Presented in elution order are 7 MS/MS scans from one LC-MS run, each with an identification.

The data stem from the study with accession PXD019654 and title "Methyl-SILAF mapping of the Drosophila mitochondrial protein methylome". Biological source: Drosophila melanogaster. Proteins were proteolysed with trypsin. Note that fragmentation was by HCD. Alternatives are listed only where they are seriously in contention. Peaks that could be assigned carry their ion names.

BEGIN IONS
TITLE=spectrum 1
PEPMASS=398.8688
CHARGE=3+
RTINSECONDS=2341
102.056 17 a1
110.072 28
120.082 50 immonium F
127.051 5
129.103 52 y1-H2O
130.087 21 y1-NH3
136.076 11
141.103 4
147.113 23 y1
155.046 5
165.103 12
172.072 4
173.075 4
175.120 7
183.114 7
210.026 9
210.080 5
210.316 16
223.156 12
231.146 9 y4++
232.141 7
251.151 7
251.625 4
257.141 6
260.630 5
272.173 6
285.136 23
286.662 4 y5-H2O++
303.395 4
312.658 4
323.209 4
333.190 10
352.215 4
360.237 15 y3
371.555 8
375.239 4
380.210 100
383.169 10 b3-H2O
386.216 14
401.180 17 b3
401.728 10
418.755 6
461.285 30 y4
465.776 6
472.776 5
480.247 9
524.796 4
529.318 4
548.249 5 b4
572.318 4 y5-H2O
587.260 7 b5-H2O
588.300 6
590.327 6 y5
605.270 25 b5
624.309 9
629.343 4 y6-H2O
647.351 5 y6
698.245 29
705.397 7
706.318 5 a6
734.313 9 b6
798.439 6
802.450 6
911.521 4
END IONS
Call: ERDFGETGRK (confident)
Share of listed intensity explained: 41%

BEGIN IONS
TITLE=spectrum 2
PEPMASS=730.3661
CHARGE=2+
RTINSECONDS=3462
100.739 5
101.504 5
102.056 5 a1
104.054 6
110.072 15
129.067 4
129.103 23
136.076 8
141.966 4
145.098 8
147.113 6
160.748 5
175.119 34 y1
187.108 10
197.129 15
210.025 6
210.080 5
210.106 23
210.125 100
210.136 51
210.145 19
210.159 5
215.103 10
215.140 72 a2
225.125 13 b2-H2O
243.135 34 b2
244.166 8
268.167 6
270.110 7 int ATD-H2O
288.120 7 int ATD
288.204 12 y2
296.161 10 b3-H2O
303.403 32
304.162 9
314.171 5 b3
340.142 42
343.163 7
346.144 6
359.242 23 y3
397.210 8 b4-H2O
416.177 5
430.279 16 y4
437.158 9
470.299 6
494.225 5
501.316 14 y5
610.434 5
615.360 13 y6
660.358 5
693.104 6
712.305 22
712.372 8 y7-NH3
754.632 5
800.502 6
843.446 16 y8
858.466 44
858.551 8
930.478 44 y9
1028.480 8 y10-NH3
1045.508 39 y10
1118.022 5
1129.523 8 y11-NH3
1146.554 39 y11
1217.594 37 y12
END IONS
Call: EIATDSNNNAAAIR (confident)
Share of listed intensity explained: 45%

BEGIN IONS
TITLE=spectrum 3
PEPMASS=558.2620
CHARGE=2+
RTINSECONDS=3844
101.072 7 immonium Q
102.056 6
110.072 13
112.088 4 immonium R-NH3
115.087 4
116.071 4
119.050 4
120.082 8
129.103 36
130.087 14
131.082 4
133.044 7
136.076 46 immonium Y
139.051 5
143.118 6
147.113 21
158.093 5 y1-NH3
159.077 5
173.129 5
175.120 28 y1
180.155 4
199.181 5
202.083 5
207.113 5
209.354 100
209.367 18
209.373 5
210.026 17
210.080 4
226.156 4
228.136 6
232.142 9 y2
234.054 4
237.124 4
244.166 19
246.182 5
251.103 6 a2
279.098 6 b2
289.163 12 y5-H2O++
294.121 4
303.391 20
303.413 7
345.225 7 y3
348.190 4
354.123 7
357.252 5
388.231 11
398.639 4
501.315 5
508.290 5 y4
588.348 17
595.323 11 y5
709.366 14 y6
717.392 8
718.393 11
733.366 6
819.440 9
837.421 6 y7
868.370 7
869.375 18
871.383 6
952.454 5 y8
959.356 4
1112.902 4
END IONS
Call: YDQNSYLGR (confident)
Share of listed intensity explained: 26%

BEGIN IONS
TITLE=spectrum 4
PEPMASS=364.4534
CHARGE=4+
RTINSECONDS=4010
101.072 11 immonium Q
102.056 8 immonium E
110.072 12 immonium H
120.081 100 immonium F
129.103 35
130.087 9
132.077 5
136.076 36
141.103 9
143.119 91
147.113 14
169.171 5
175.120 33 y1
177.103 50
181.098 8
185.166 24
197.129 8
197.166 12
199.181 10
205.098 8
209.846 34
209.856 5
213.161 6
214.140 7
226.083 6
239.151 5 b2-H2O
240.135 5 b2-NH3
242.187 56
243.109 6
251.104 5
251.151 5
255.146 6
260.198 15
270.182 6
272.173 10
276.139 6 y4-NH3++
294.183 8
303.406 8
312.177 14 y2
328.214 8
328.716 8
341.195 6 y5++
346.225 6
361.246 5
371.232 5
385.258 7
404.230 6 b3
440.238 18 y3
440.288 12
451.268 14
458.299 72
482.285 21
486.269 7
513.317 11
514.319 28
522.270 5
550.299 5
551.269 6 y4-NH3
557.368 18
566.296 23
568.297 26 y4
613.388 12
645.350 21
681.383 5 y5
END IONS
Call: KQFEQLIQQHR (confident)
Share of listed intensity explained: 25%

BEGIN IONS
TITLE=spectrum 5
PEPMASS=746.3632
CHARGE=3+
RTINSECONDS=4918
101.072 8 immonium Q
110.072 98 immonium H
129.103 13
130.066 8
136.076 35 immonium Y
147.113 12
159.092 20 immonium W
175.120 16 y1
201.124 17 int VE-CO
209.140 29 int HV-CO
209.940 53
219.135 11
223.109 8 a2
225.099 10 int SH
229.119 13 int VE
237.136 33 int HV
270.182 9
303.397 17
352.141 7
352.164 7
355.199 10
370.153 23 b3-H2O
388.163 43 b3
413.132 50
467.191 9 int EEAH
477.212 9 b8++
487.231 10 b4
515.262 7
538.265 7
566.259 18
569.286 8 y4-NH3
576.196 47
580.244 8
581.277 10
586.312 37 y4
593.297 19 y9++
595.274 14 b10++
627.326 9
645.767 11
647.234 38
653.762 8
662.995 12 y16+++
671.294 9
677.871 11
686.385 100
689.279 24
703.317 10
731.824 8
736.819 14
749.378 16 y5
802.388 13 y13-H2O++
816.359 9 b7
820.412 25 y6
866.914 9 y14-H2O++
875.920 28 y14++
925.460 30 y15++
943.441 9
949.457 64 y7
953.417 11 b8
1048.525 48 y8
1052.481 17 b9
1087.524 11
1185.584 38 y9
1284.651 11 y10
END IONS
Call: YSHVEEAHVHVEAYPWQR (probable)
Share of listed intensity explained: 59%

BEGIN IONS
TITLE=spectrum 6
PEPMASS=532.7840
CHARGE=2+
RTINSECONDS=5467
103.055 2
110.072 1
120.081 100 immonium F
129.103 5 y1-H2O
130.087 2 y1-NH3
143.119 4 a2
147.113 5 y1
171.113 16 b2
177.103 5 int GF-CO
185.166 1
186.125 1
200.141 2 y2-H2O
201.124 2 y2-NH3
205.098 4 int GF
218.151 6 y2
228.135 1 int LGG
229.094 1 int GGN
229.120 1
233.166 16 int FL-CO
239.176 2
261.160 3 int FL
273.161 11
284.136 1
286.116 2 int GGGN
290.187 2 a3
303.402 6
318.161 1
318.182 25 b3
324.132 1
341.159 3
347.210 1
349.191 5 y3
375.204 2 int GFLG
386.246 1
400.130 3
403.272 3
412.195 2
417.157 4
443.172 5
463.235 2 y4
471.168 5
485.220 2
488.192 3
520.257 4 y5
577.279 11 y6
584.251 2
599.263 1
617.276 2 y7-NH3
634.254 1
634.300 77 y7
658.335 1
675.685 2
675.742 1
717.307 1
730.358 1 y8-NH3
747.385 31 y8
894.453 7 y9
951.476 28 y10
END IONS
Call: IGFLGGGNMAK (confident)
Share of listed intensity explained: 84%

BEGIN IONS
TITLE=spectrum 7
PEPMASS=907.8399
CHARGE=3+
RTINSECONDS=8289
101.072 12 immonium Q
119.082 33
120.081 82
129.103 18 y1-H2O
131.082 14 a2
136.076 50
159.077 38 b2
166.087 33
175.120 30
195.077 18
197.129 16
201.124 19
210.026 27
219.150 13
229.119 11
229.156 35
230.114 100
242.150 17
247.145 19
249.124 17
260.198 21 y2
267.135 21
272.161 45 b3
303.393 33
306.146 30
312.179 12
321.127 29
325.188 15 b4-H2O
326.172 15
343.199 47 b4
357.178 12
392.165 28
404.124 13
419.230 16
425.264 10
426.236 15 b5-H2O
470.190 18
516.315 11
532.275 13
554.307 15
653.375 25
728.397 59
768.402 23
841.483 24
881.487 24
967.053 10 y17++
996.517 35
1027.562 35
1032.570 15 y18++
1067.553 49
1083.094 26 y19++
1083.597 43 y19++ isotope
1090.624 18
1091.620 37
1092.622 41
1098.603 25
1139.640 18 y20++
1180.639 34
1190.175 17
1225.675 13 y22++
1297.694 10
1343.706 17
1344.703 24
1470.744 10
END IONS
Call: TGIATLTMNRPPVNGLNLELLQDLK (probable)
Share of listed intensity explained: 21%